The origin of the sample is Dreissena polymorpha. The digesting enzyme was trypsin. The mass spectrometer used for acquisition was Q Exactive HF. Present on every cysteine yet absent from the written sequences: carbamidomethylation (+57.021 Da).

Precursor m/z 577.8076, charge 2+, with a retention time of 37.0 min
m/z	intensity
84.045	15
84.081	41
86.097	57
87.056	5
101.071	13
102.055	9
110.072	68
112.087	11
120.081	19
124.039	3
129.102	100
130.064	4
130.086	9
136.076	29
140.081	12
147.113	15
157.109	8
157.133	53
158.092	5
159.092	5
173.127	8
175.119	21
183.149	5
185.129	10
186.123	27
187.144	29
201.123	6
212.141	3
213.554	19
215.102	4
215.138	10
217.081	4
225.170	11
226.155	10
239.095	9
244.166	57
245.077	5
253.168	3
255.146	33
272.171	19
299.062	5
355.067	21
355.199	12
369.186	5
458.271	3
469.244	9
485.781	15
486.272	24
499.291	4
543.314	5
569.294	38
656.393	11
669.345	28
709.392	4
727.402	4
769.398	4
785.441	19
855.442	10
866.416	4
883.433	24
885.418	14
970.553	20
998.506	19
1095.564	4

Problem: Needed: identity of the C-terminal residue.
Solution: Arginine, R.

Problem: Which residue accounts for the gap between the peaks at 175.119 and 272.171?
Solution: A residue mass of 97.053, that of proline (P), matches the observed gap of 97.052.

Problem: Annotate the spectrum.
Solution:
86.097  L/I immonium
569.294  precursor-NH3^2
255.146  y2-NH3
669.345  y5
883.433  b7
175.119  y1
998.506  y8
272.171  y2
84.045  E-H2O immonium
885.418  y7
112.087  R-NH3 immonium
855.442  a7
469.244  b4-NH3
102.055  E immonium
157.109  y1-H2O
87.056  N immonium
159.092  W immonium
369.186  y3-NH3
158.092  y1-NH3
769.398  b6
866.416  b7-NH3
253.168  b2-NH3

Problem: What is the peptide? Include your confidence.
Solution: RLSEPWNPR, probability 0.99

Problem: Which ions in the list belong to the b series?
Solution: b6 and b7.

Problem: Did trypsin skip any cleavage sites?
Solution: 1 altogether: after R1.

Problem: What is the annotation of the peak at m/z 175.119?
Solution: m/z 175.119 is identified as y1, representing the last residue (R), charge 1+.